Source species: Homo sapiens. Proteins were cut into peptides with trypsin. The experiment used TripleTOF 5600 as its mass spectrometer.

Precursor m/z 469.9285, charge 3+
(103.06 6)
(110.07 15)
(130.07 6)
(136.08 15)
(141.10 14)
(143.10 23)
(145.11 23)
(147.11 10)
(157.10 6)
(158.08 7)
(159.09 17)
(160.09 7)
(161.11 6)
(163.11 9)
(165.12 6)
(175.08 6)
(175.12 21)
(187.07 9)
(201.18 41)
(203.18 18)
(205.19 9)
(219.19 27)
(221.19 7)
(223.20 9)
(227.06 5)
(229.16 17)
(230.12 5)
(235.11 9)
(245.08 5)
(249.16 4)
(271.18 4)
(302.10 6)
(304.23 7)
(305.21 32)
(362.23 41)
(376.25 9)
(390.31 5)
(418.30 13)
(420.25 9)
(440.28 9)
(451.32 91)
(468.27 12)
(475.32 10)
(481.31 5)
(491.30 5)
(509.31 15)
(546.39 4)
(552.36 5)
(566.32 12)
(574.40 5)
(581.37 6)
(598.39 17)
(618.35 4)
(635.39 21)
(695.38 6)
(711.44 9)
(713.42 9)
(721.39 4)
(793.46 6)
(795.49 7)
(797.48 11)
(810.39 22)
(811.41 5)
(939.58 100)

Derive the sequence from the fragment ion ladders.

The precursor ion (m/z 469.9285, charge 3+) has a neutral mass of 1406.764 Da.

y-ion ladder, read starting at the C-terminus, from H2O plus a proton (19.018):
y1 451.32: +432.30 = K(+304.21)
y2 598.39: +147.07 = F
y3 713.42: +115.03 = D
Remaining mass between the last y ion and MH+: 694.35 = an unread stretch

b ladder as read from the N-terminus, with a proton (1.007) as the base:
b1 362.23: +361.22 = G with the terminal +304.21
b2 509.31: +147.08 = F
b3 566.32: +57.01 = G
b4 695.38: +129.06 = E
b5 810.39: +115.01 = D
Spacing between the final b ion and MH+ minus water: 579.37 = a mass that would fit F + K(+304.21)

So the match is [iTRAQ8plex]-GFGEDFK[iTRAQ8plex], and its mass works out to 1406.766 Da.

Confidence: very high, 99%
Fragment annotation: 451.32: y1; 362.23: b1; 305.21: intact tag; 810.39: b5; 598.39: y2; 509.31: b2; 566.32: b3; 713.42: y3; 581.37: y2-NH3; 695.38: b4; 481.31: a2